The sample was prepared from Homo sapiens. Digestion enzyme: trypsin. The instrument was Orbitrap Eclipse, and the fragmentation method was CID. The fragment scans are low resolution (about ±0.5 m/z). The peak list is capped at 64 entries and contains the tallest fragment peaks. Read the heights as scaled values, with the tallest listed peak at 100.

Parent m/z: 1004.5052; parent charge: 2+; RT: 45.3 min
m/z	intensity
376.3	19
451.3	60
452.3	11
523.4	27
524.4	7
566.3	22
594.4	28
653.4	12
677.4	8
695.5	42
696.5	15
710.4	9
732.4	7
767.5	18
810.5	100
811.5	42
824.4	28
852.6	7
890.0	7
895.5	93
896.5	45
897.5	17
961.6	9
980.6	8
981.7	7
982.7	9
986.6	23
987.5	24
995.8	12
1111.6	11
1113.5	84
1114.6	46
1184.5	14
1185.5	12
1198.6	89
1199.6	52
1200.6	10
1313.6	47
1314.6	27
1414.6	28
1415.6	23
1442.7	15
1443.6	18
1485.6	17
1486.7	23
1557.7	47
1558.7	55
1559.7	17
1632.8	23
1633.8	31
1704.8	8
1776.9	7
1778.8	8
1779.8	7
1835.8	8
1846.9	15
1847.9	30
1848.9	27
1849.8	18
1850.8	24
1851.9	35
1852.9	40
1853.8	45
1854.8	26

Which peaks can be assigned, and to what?
451.3  y1
824.4  y4
895.5  y5
1111.6  y7
1198.6  y8
1313.6  y9
1414.6  y10
1485.6  y11
1632.8  y12
376.3  b1
523.4  b2
594.4  b3
810.5  b5
1113.5  b8
1184.5  b9
1442.7  b11
1557.7  b12
980.6  b7-H2O
566.3  y2 or a3
677.4  b4-H2O or y3-H2O
695.5  y3 or b4
995.8  parent-H2O^2
452.3  y1+i
524.4  b2+i
811.5  b5+i
896.5  y5+i
1114.6  b8+i
1185.5  b9+i
1199.6  y8+i
1314.6  y9+i
1415.6  y10+i
1558.7  b12+i

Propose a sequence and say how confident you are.
[TMTpro]-AFATDSTDAEEDK[TMTpro] (prob. 0.99)

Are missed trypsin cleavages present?
Count: 0.

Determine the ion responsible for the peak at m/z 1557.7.
The annotation at m/z 1557.7 is b12, which stands for the first 12 residues (AFATDSTDAEED), charge 1+.

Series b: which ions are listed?
b1, b2, b3, b5, b8, b9, b11 and b12.

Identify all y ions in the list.
y1, y4, y5, y7, y8, y9, y10, y11 and y12.